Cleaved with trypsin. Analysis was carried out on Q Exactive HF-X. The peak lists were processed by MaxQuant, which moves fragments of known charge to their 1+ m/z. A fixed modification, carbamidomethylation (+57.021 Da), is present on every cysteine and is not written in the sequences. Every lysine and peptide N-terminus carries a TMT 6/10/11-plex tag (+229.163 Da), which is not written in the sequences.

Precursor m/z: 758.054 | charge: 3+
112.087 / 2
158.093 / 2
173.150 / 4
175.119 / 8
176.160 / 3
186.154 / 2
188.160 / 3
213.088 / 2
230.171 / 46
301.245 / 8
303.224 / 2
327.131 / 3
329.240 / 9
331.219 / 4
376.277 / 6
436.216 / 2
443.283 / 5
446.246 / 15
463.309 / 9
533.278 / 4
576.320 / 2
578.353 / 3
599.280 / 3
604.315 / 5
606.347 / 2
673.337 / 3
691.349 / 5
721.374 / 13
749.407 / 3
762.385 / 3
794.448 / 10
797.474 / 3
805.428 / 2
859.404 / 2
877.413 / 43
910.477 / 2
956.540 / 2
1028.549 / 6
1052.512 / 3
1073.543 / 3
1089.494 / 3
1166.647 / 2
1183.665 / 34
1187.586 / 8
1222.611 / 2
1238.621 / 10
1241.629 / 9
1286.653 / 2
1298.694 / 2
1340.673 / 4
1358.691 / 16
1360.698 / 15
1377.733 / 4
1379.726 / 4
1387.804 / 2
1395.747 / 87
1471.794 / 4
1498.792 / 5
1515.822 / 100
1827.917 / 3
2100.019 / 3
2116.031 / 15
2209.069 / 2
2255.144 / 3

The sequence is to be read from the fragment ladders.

Precursor: m/z 758.054; charge: 3+; neutral mass: 2271.140 Da.

y series read C-terminus first; origin at water plus a proton (19.018):
y1 175.119: +156.101 = R
y? 436.216: +261.097 = a gap that could be C(+57.02) + T, or F + N, or M(+15.99) + N
y? 599.280: +163.064 = Y
y? 956.540: +357.260 = K(+229.16)
y? 1183.665: +227.125 = a gap that could be A + R, or L/I + N, or Q + V
y? 1298.694: +115.029 = D
y? 1395.747: +97.053 = P
From the final y ion to the full peptide (MH+): 876.40 = residues left unassigned

Here is the b series, read from the N-terminus and starting from a proton (1.007):
b1 331.219: +330.212 = T with the terminal +229.16
b2 446.246: +115.027 = D
b3 533.278: +87.032 = S
b4 604.315: +71.037 = A
b5 691.349: +87.034 = S
b6 762.385: +71.036 = A
b7 877.413: +115.028 = D
b9 1089.494: +212.081 = a gap that could be D + P

Combined: TDSASADPD<227.125>KY<261.097>R. These steps give only the mass of each gap.

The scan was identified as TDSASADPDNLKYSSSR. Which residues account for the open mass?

NL accounts for the 227.125 gap (calc. 227.127).
SSS accounts for the 261.097 gap (calc. 261.096).
Peptide mass: 2271.138 Da (calculated).

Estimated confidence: 99%
Labelled peaks: imm(R-NH3) 112.087 | y1-NH3 158.093 | y1 175.119 | tag ion 230.171 | a1 303.224 | internal-PDN 327.131 | b1 331.219 | y4 436.216 | b2 446.246 | b3 533.278 | a4 576.320 | y5 599.280 | b4 604.315 | b5-H2O 673.337 | b5 691.349 | b6 762.385 | internal-PDNLK 797.474 | b7-H2O 859.404 | b7 877.413 | y6 956.540 | b9 1089.494 | y8-NH3 1166.647 | y8 1183.665 | y9 1298.694 | y10-H2O 1377.733 | y10 1395.747